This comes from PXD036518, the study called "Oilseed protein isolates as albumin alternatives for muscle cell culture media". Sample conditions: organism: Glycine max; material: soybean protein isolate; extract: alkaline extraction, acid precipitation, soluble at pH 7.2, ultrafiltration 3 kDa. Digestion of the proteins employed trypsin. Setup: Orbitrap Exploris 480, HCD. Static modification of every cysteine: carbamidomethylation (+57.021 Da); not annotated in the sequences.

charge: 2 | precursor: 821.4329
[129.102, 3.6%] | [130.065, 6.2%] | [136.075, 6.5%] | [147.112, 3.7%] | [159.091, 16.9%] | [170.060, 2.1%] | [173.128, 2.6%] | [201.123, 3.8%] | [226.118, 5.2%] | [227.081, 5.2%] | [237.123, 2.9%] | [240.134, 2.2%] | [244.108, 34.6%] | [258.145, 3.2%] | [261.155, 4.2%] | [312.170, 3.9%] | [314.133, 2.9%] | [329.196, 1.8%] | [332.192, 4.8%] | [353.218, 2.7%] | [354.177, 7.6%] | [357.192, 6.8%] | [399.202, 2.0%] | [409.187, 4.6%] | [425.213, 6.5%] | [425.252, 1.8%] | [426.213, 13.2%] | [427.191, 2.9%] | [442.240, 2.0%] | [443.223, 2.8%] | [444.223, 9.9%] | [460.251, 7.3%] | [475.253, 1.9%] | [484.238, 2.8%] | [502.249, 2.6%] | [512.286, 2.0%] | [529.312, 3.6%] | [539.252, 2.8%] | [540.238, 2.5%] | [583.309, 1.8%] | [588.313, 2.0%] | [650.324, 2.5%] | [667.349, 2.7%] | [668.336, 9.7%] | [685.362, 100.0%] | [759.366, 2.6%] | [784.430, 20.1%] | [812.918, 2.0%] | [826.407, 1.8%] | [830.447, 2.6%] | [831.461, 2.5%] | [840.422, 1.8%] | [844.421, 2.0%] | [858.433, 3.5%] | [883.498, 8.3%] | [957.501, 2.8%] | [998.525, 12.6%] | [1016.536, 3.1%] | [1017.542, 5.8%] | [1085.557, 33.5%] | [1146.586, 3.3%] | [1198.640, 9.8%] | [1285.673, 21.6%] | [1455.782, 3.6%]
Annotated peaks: 147.112 [y1], 261.155 [y2], 332.192 [y3], 460.251 [y4], 588.313 [y5], 685.362 [y6], 784.430 [y7], 883.498 [y8], 998.525 [y9], 1085.557 [y10], 1198.640 [y11], 1285.673 [y12], 1455.782 [y14], 244.108 [b2], 357.192 [b3], 444.223 [b4], 759.366 [b7], 858.433 [b8], 957.501 [b9], 129.102 [y1-H2O], 442.240 [y4-H2O], 443.223 [y4-NH3], 668.336 [y6-NH3], 426.213 [b4-H2O], 840.422 [b8-H2O], 329.196 [a3], 812.918 [prec-NH3^2], 173.128 [int IS-CO], 201.123 [int IS], 226.118 [int PQ], 240.134 [int GIS-H2O], 258.145 [int GIS], 354.177 [int PQQ], 425.213 [int PQQA], 539.252 [int PQQAN], 159.091 [Imm-W]
Hits:
* WGISLSDVVPQQANK [firm, 99%]
PTMs: none; Error: -0.6 ppm; Matched intensity: 81%; Cleavages seen: 14 of 14; Neutral mass: 1640.851 Da; Order not fixed by the main ion series: none